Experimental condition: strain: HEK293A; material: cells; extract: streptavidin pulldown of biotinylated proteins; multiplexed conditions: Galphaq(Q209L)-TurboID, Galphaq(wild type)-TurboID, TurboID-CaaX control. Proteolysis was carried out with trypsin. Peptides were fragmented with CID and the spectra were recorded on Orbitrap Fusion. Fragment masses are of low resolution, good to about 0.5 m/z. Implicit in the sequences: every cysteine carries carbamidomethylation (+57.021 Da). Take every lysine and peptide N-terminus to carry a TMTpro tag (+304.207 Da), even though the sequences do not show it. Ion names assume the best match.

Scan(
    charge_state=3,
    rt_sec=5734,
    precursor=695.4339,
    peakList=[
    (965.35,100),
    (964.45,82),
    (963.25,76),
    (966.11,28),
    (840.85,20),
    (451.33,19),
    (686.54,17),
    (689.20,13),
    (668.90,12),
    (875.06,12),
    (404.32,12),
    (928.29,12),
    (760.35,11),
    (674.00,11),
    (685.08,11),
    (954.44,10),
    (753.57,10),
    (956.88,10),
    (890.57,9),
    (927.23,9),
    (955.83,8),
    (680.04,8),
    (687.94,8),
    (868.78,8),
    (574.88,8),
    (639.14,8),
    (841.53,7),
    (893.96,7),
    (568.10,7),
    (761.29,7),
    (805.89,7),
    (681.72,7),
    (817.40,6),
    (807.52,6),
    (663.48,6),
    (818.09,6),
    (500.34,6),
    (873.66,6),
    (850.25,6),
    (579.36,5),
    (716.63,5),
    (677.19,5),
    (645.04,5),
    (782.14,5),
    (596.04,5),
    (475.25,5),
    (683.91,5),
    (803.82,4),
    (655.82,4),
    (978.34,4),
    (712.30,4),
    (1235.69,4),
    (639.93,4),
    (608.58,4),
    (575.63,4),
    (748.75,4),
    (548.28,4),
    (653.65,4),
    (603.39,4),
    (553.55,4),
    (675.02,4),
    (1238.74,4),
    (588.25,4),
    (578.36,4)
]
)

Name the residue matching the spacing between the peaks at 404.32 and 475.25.
The interval measures 70.93 and matches alanine (A), residue mass 71.04.

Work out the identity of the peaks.
404.32 b1, 451.33 y1, 475.25 b2, 574.88 b5 2+, 579.36 y2, 685.08 y6 2+, 716.63 b4, 753.57 b8 2+, 807.52 y4, 840.85 y9 2+

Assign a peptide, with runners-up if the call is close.
#1 VAIQKEDLQK | 0.99